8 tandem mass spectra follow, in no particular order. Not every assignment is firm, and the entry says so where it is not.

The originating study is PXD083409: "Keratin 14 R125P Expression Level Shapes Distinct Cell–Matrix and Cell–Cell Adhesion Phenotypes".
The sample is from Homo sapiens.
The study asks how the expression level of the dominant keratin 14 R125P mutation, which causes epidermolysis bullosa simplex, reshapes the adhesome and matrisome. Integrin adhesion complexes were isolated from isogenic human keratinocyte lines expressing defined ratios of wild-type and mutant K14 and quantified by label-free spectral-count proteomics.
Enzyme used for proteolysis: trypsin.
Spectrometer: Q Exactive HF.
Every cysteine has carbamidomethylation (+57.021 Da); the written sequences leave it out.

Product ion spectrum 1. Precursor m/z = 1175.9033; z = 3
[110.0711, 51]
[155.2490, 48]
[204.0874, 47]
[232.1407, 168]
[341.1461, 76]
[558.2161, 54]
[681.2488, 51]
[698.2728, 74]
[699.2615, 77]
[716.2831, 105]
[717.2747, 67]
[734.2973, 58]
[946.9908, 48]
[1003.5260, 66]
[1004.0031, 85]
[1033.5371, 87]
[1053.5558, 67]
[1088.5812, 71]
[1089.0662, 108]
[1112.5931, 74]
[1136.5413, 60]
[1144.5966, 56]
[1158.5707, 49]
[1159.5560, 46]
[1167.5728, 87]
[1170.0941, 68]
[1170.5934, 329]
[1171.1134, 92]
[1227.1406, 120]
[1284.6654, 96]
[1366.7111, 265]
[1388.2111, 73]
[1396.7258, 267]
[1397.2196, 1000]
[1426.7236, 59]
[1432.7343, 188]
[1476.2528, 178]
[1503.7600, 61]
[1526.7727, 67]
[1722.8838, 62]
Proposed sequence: SNGTNTSAPQDIYAVN[+0.9840]GIAFHPVHGTLATVGSDGR
Probability correct: 80%
Runners-up: something else [20%]
Peak annotations:
[110.0711, 51] (immonium H)
[155.2490, 48] (?)
[204.0874, 47] (?)
[232.1407, 168] (y2)
[341.1461, 76] (internal PQD)
[558.2161, 54] (b6-NH3)
[681.2488, 51] (?)
[698.2728, 74] (?)
[699.2615, 77] (?)
[716.2831, 105] (b8-NH3)
[717.2747, 67] (?)
[734.2973, 58] (?)
[946.9908, 48] (?)
[1003.5260, 66] (?)
[1004.0031, 85] (y20 2+)
[1033.5371, 87] (y11)
[1053.5558, 67] (y21 2+)
[1088.5812, 71] (?)
[1089.0662, 108] (y22 2+)
[1112.5931, 74] (?)
[1136.5413, 60] (?)
[1144.5966, 56] (?)
[1158.5707, 49] (?)
[1159.5560, 46] (?)
[1167.5728, 87] (?)
[1170.0941, 68] (?)
[1170.5934, 329] (y12)
[1171.1134, 92] (?)
[1227.1406, 120] (y24 2+)
[1284.6654, 96] (y25 2+)
[1366.7111, 265] (y14)
[1388.2111, 73] (y27-H2O 2+)
[1396.7258, 267] (?)
[1397.2196, 1000] (y27 2+)
[1426.7236, 59] (?)
[1432.7343, 188] (y28 2+)
[1476.2528, 178] (y29 2+)
[1503.7600, 61] (y15)
[1526.7727, 67] (y30 2+)
[1722.8838, 62] (?)

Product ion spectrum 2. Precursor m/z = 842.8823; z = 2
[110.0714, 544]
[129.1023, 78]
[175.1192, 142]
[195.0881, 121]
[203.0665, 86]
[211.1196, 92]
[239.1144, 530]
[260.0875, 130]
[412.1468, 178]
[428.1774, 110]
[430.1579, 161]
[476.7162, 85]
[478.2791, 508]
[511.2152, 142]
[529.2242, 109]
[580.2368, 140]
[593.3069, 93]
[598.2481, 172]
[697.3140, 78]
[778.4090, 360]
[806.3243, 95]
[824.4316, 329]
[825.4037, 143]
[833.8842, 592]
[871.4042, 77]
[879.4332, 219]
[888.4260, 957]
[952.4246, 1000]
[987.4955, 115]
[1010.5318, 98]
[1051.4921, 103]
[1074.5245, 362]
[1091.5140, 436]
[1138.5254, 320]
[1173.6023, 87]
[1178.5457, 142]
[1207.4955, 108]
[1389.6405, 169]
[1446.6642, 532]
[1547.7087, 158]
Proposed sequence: HTGPNSPDTANDGFVR
Probability correct: 90%
Runners-up: nothing close
Precursor mass error: -6.0 ppm
Order not fixed by the main ion series: P4-N5, P7-D8, T9-N11, G13-V15
Peak annotations:
[110.0714, 544] (immonium H)
[129.1023, 78] (?)
[175.1192, 142] (y1)
[195.0881, 121] (?)
[203.0665, 86] (?)
[211.1196, 92] (a2)
[239.1144, 530] (b2)
[260.0875, 130] (?)
[412.1468, 178] (?)
[428.1774, 110] (?)
[430.1579, 161] (?)
[476.7162, 85] (?)
[478.2791, 508] (y4)
[511.2152, 142] (internal PNSPD)
[529.2242, 109] (?)
[580.2368, 140] (?)
[593.3069, 93] (y5)
[598.2481, 172] (?)
[697.3140, 78] (?)
[778.4090, 360] (?)
[806.3243, 95] (?)
[824.4316, 329] (?)
[825.4037, 143] (?)
[833.8842, 592] (p-H2O 2+)
[871.4042, 77] (?)
[879.4332, 219] (y8)
[888.4260, 957] (?)
[952.4246, 1000] (?)
[987.4955, 115] (?)
[1010.5318, 98] (?)
[1051.4921, 103] (?)
[1074.5245, 362] (?)
[1091.5140, 436] (y10)
[1138.5254, 320] (?)
[1173.6023, 87] (?)
[1178.5457, 142] (y11)
[1207.4955, 108] (b12)
[1389.6405, 169] (y13)
[1446.6642, 532] (y14)
[1547.7087, 158] (y15)

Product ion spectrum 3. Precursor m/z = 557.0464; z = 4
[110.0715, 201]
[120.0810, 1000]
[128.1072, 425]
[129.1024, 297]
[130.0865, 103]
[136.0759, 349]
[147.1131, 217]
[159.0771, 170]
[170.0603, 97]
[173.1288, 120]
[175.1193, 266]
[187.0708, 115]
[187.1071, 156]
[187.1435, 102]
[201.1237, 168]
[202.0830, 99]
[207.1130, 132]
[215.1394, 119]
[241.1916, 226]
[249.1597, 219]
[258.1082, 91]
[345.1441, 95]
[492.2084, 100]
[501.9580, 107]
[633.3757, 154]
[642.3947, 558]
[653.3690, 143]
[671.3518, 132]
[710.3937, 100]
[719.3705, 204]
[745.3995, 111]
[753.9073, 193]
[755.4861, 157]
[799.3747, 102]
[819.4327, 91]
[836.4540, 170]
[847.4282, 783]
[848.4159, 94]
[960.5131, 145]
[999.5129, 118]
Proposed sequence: FSQELLSNGELNHLPLKER picked at isotope +1
Probability correct: 70%
Runners-up: FSQ[+0.9840]ELLSNGELNHLPLKER [10%]; something else [20%]
A deamidated peptide is hard to tell from a heavier isotope of the unmodified one.
Peak annotations (best match):
[110.0715, 201] (immonium H)
[120.0810, 1000] (immonium F)
[128.1072, 425] (?)
[129.1024, 297] (?)
[130.0865, 103] (?)
[136.0759, 349] (?)
[147.1131, 217] (?)
[159.0771, 170] (?)
[170.0603, 97] (?)
[173.1288, 120] (?)
[175.1193, 266] (y1)
[187.0708, 115] (?)
[187.1071, 156] (?)
[187.1435, 102] (?)
[201.1237, 168] (?)
[202.0830, 99] (?)
[207.1130, 132] (a2)
[215.1394, 119] (?)
[241.1916, 226] (?)
[249.1597, 219] (?)
[258.1082, 91] (?)
[345.1441, 95] (internal SQE)
[492.2084, 100] (b4)
[501.9580, 107] (?)
[633.3757, 154] (?)
[642.3947, 558] (y5)
[653.3690, 143] (y11 2+)
[671.3518, 132] (?)
[710.3937, 100] (y12 2+)
[719.3705, 204] (?)
[745.3995, 111] (y13-NH3 2+)
[753.9073, 193] (y13 2+)
[755.4861, 157] (y6)
[799.3747, 102] (?)
[819.4327, 91] (?)
[836.4540, 170] (?)
[847.4282, 783] (?)
[848.4159, 94] (?)
[960.5131, 145] (?)
[999.5129, 118] (?)

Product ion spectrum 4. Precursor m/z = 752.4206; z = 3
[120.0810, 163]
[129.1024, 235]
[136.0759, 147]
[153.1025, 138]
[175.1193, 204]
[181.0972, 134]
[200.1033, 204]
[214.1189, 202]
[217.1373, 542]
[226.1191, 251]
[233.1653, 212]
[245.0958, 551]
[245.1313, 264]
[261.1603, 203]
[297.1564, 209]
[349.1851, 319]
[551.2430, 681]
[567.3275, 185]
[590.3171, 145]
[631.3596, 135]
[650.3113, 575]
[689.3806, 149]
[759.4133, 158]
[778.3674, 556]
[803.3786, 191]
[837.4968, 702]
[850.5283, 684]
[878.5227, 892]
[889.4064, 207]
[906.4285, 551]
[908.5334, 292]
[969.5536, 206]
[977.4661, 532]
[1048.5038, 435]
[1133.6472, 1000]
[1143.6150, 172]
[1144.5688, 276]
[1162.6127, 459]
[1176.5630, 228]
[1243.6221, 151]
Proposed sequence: AAGR[+28.0313]GIPAGVPM[+15.9949]PQAPAGLAGPVR
Probability correct: 35%
Runners-up: something else [65%]
Peak annotations:
[120.0810, 163] (?)
[129.1024, 235] (?)
[136.0759, 147] (?)
[153.1025, 138] (?)
[175.1193, 204] (y1)
[181.0972, 134] (?)
[200.1033, 204] (b3)
[214.1189, 202] (?)
[217.1373, 542] (?)
[226.1191, 251] (internal PAG)
[233.1653, 212] (?)
[245.0958, 551] (?)
[245.1313, 264] (?)
[261.1603, 203] (?)
[297.1564, 209] (internal PQA)
[349.1851, 319] (?)
[551.2430, 681] (?)
[567.3275, 185] (y12 2+)
[590.3171, 145] (?)
[631.3596, 135] (?)
[650.3113, 575] (?)
[689.3806, 149] (?)
[759.4133, 158] (?)
[778.3674, 556] (?)
[803.3786, 191] (?)
[837.4968, 702] (y9)
[850.5283, 684] (a10)
[878.5227, 892] (b10)
[889.4064, 207] (?)
[906.4285, 551] (?)
[908.5334, 292] (y10)
[969.5536, 206] (?)
[977.4661, 532] (?)
[1048.5038, 435] (?)
[1133.6472, 1000] (y12)
[1143.6150, 172] (?)
[1144.5688, 276] (?)
[1162.6127, 459] (?)
[1176.5630, 228] (?)
[1243.6221, 151] (?)

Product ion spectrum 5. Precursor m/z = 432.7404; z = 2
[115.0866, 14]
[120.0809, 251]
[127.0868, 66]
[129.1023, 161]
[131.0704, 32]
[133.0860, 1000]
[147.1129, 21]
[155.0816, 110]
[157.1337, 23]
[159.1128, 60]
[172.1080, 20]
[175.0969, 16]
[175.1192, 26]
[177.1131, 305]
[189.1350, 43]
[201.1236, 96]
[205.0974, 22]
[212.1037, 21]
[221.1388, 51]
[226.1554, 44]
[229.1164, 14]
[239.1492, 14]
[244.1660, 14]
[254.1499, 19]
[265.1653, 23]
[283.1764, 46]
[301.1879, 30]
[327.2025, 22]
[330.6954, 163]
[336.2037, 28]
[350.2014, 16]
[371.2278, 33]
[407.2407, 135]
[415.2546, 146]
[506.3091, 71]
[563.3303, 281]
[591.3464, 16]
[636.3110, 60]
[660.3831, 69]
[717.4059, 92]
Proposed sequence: FGPGVAFR[+14.0157]
Probability correct: 90%
Runners-up: nothing close
Precursor mass error: +1.0 ppm
Species: Homo sapiens
Order not fixed by the main ion series: none
Peak annotations:
[115.0866, 14] (?)
[120.0809, 251] (immonium F)
[127.0868, 66] (?)
[129.1023, 161] (?)
[131.0704, 32] (?)
[133.0860, 1000] (?)
[147.1129, 21] (?)
[155.0816, 110] (?)
[157.1337, 23] (?)
[159.1128, 60] (?)
[172.1080, 20] (y1-NH3)
[175.0969, 16] (?)
[175.1192, 26] (?)
[177.1131, 305] (?)
[189.1350, 43] (y1)
[201.1236, 96] (?)
[205.0974, 22] (b2)
[212.1037, 21] (internal GPG)
[221.1388, 51] (?)
[226.1554, 44] (?)
[229.1164, 14] (?)
[239.1492, 14] (?)
[244.1660, 14] (?)
[254.1499, 19] (internal PGV)
[265.1653, 23] (?)
[283.1764, 46] (?)
[301.1879, 30] (?)
[327.2025, 22] (?)
[330.6954, 163] (y6 2+)
[336.2037, 28] (y2)
[350.2014, 16] (?)
[371.2278, 33] (?)
[407.2407, 135] (y3)
[415.2546, 146] (?)
[506.3091, 71] (y4)
[563.3303, 281] (y5)
[591.3464, 16] (?)
[636.3110, 60] (?)
[660.3831, 69] (y6)
[717.4059, 92] (y7)

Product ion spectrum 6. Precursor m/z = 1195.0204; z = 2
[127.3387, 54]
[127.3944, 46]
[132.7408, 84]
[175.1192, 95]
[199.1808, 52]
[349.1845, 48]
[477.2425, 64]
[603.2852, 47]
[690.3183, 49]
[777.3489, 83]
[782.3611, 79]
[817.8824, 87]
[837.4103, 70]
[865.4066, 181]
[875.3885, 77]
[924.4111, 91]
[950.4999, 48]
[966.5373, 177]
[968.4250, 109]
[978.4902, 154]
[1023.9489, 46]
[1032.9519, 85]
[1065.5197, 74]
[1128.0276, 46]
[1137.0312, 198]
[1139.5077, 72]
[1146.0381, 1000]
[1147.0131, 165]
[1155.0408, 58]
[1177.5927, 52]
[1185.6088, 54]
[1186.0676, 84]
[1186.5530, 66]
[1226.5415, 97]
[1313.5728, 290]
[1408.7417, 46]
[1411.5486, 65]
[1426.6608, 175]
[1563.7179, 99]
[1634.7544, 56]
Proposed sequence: LLEGEDAHLSSSQFSSGS[+79.9663]QSSR
Probability correct: 80%
Runners-up: LLEGEDAHLSSSQFSS[+79.9663]GSQSSR [15%]
The site of the modification is ambiguous.
Species: Homo sapiens
Peak annotations (best match):
[127.3387, 54] (?)
[127.3944, 46] (?)
[132.7408, 84] (?)
[175.1192, 95] (y1)
[199.1808, 52] (a2)
[349.1845, 48] (y3)
[477.2425, 64] (y4)
[603.2852, 47] (y6-H3PO4)
[690.3183, 49] (y7-H3PO4)
[777.3489, 83] (y8-H3PO4)
[782.3611, 79] (y15-H3PO4 2+)
[817.8824, 87] (y16-H3PO4 2+)
[837.4103, 70] (a8)
[865.4066, 181] (b8)
[875.3885, 77] (y17-H3PO4 2+)
[924.4111, 91] (y9-H3PO4)
[950.4999, 48] (a9)
[966.5373, 177] (?)
[968.4250, 109] (y19-H3PO4 2+)
[978.4902, 154] (b9)
[1023.9489, 46] (?)
[1032.9519, 85] (y20-H3PO4 2+)
[1065.5197, 74] (b10)
[1128.0276, 46] (?)
[1137.0312, 198] (?)
[1139.5077, 72] (y11-H3PO4)
[1146.0381, 1000] (p-H3PO4 2+)
[1147.0131, 165] (?)
[1155.0408, 58] (?)
[1177.5927, 52] (?)
[1185.6088, 54] (?)
[1186.0676, 84] (?)
[1186.5530, 66] (?)
[1226.5415, 97] (y12-H3PO4)
[1313.5728, 290] (y13-H3PO4)
[1408.7417, 46] (?)
[1411.5486, 65] (y13)
[1426.6608, 175] (y14-H3PO4)
[1563.7179, 99] (y15-H3PO4)
[1634.7544, 56] (y16-H3PO4)

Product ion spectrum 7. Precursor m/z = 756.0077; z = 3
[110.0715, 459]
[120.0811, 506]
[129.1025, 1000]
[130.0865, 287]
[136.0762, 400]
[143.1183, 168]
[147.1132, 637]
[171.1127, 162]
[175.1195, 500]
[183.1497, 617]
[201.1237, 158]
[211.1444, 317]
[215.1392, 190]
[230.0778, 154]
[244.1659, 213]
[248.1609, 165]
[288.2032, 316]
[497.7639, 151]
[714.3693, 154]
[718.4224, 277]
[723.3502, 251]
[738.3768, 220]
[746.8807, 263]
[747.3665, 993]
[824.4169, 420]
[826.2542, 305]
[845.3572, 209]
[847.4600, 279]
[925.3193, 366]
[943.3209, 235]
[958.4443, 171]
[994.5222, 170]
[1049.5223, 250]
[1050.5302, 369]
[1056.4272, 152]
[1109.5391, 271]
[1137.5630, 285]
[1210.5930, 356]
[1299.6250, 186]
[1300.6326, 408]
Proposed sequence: RES[+79.9663]CGSSVLTDFEGKDVATK
Probability correct: 50%
Runners-up: RESCGS[+79.9663]SVLTDFEGKDVATK [30%]; RESCGSS[+79.9663]VLTDFEGKDVATK [5%]; something else [15%]
The site of the modification is ambiguous.
Species: Homo sapiens
Peak annotations (best match):
[110.0715, 459] (?)
[120.0811, 506] (immonium F)
[129.1025, 1000] (y1-H2O)
[130.0865, 287] (y1-NH3)
[136.0762, 400] (?)
[143.1183, 168] (internal VA-CO)
[147.1132, 637] (y1)
[171.1127, 162] (internal VA)
[175.1195, 500] (?)
[183.1497, 617] (?)
[201.1237, 158] (y4-NH3 2+)
[211.1444, 317] (?)
[215.1392, 190] (internal LT)
[230.0778, 154] (?)
[244.1659, 213] (?)
[248.1609, 165] (y2)
[288.2032, 316] (?)
[497.7639, 151] (y9 2+)
[714.3693, 154] (?)
[718.4224, 277] (y7)
[723.3502, 251] (p-H3PO4 3+)
[738.3768, 220] (?)
[746.8807, 263] (y14-NH3 2+)
[747.3665, 993] (?)
[824.4169, 420] (?)
[826.2542, 305] (b7-H2O)
[845.3572, 209] (b8-H3PO4)
[847.4600, 279] (y8)
[925.3193, 366] (b8-H2O)
[943.3209, 235] (b8)
[958.4443, 171] (b9-H3PO4)
[994.5222, 170] (y9)
[1049.5223, 250] (?)
[1050.5302, 369] (?)
[1056.4272, 152] (b9)
[1109.5391, 271] (y10)
[1137.5630, 285] (?)
[1210.5930, 356] (y11)
[1299.6250, 186] (?)
[1300.6326, 408] (?)

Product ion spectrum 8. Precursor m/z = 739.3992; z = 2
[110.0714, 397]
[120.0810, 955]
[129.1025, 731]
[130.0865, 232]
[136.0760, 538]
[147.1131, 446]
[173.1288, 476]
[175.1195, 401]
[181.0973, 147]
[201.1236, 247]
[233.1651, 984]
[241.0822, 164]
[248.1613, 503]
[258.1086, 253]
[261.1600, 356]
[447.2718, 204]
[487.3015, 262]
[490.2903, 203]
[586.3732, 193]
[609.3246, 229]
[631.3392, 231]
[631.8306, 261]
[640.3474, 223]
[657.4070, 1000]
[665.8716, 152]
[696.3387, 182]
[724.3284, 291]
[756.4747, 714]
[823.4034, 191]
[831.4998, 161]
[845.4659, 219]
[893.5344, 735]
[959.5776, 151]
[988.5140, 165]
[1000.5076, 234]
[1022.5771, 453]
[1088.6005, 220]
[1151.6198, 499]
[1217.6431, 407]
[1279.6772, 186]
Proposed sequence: FLEQQ[+0.9840]NKVLETK
Probability correct: 50%
Runners-up: FLEQ[+0.9840]QNKVLETK [45%]
The site of the modification is ambiguous.
Peak annotations (best match):
[110.0714, 397] (?)
[120.0810, 955] (immonium F)
[129.1025, 731] (y1-H2O)
[130.0865, 232] (y1-NH3)
[136.0760, 538] (?)
[147.1131, 446] (y1)
[173.1288, 476] (?)
[175.1195, 401] (?)
[181.0973, 147] (?)
[201.1236, 247] (?)
[233.1651, 984] (a2)
[241.0822, 164] (?)
[248.1613, 503] (y2)
[258.1086, 253] (?)
[261.1600, 356] (b2)
[447.2718, 204] (?)
[487.3015, 262] (?)
[490.2903, 203] (y4)
[586.3732, 193] (?)
[609.3246, 229] (y10 2+)
[631.3392, 231] (?)
[631.8306, 261] (?)
[640.3474, 223] (?)
[657.4070, 1000] (?)
[665.8716, 152] (y11 2+)
[696.3387, 182] (?)
[724.3284, 291] (?)
[756.4747, 714] (?)
[823.4034, 191] (?)
[831.4998, 161] (y7)
[845.4659, 219] (?)
[893.5344, 735] (?)
[959.5776, 151] (?)
[988.5140, 165] (b8)
[1000.5076, 234] (?)
[1022.5771, 453] (?)
[1088.6005, 220] (y9)
[1151.6198, 499] (?)
[1217.6431, 407] (y10)
[1279.6772, 186] (?)